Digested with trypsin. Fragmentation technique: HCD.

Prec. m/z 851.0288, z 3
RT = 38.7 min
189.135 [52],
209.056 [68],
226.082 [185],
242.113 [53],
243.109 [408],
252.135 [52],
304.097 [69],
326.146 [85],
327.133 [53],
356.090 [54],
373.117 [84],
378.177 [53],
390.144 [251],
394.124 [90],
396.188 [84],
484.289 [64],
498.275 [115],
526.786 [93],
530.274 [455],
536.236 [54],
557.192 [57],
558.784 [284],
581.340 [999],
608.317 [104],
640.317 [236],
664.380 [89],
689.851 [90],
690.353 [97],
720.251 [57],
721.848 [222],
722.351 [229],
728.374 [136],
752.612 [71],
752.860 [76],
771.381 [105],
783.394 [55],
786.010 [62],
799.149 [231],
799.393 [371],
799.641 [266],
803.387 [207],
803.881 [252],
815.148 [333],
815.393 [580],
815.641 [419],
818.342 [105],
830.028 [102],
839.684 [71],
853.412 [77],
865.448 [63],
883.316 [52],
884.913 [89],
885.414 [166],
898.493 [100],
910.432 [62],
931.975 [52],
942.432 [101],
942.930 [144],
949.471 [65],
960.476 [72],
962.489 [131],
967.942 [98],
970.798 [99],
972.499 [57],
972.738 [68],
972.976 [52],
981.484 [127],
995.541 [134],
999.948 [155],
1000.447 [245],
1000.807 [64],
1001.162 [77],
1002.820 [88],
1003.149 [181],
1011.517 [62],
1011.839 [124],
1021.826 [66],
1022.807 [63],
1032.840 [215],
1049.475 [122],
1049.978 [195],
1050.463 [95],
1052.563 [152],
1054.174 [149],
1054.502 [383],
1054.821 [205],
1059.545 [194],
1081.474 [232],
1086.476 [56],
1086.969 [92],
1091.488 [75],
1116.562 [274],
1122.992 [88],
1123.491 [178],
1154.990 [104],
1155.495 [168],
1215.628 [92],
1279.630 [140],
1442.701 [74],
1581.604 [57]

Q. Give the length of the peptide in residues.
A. The peptide has 20 residues.

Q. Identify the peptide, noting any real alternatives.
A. NQM[+15.9949]YDDYYYYGPPHM[+15.9949]PPPTR[+14.0157]
How sure: confident, 99%

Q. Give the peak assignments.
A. y1 (189.135), y4 (484.289), y5 (581.340), y6 (728.374), y7 (865.448), y8 (962.489), y9 (1059.545), y9²⁺ (530.274), y10 (1116.562), y10²⁺ (558.784), y11 (1279.630), y11²⁺ (640.317), y12 (1442.701), y12²⁺ (721.848), y13²⁺ (803.387), y14²⁺ (884.913), y15²⁺ (942.432), y16²⁺ (999.948), y17²⁺ (1081.474), y18²⁺ (1154.990), b2 (243.109), b3 (390.144), y6-CH4SO (664.380), y8-CH4SO (898.493), y9-CH4SO (995.541), y9-CH4SO²⁺ (498.275), y10-CH4SO (1052.563), y10-CH4SO²⁺ (526.786), y11-CH4SO (1215.628), y11-CH4SO²⁺ (608.317), y12-CH4SO²⁺ (689.851), y13-CH4SO²⁺ (771.381), y15-CH4SO²⁺ (910.432), y16-CH4SO²⁺ (967.942), y17-CH4SO²⁺ (1049.475), y18-CH4SO²⁺ (1122.992), b2-NH3 (226.082), b3-CH4SO (326.146), b3-NH3 (373.117), int. GPP (252.135), int. YDD (394.124), int. YDDY (557.192), y12-CH4SO²⁺ 13C (690.353), y12²⁺ 13C (722.351), y13²⁺ 13C (803.881), y14²⁺ 13C (885.414), y15²⁺ 13C (942.930), y16²⁺ 13C (1000.447), y17-CH4SO²⁺ 13C (1049.978), y18-CH4SO²⁺ 13C (1123.491), y18²⁺ 13C (1155.495)

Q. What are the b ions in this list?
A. b2 and b3.

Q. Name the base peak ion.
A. Ion: y5. m/z: 581.340. Corresponds to the last 5 residues (PPPTR), charge 1+.

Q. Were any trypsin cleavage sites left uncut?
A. No missed sites.

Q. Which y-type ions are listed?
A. y1, y4, y5, y6, y7, y8, y9, y10, y11, y12, y13, y14, y15, y16, y17 and y18.